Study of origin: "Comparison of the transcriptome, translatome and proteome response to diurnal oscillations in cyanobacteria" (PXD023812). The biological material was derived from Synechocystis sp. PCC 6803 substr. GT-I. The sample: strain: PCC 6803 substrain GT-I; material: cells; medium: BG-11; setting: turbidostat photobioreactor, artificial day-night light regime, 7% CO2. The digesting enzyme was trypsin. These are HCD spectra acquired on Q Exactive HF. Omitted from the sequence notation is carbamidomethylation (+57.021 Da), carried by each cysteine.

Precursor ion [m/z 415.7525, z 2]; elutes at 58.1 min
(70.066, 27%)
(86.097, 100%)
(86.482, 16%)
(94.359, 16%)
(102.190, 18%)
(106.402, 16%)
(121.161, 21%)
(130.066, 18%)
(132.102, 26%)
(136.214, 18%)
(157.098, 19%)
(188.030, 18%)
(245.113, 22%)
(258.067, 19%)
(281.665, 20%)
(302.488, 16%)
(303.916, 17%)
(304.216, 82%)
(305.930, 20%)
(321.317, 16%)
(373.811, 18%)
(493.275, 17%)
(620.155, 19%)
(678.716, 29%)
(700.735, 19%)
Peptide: VGLSLGTAL
Estimated probability: 90%
Molecular formula: C37H67N9O12
Calculated monoisotopic mass: 829.4909 Da
Error: -0.6 ppm
Matched intensity: 23%
Backbone bonds with an ion: 2 of 8
Protein: ATP synthase subunit delta (atpH, P27180)
Location: 177-185
Organism: Synechocystis sp.
Assignments: 86.097 is imm. L/I, 132.102 is y1, 157.098 is b2